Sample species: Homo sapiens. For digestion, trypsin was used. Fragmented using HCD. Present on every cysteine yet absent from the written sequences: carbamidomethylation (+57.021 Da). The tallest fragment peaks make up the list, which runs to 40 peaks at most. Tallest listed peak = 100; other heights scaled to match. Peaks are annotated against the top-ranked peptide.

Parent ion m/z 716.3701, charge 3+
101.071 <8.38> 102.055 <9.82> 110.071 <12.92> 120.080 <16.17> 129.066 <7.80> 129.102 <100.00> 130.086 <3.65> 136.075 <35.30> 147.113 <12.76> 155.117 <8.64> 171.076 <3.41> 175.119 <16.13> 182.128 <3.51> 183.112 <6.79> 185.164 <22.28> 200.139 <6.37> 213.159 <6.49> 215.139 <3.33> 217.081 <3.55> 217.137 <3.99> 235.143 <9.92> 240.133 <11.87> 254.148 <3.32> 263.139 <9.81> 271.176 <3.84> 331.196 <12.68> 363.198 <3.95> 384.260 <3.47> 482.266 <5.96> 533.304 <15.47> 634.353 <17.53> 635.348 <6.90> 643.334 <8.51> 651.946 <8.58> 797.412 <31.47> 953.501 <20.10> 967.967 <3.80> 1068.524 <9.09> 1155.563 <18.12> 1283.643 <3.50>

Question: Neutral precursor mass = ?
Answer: In daltons, 2146.088, from (m/z − 1.00728) × 3.

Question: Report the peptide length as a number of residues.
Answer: Its length is 20 residues.

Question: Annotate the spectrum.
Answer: y1+ +R 175.119; y3+ +ST 363.198; y5+ +GL 533.304; y6+ +T 634.353; y7+ +Y 797.412; y9+ +GV 953.501; y10+ +D 1068.524; y11+ +S 1155.563; b2+ +KA 200.139; b3+ +A 271.176; b4+ +I 384.260; b2-H2O+ 182.128; b2-NH3+ 183.112; b3-NH3+ 254.148; imm E 102.055; imm Y 136.075

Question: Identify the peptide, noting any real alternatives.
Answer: KAAITSYEKSDGVYTGLSTR
Certainty: secure, 99%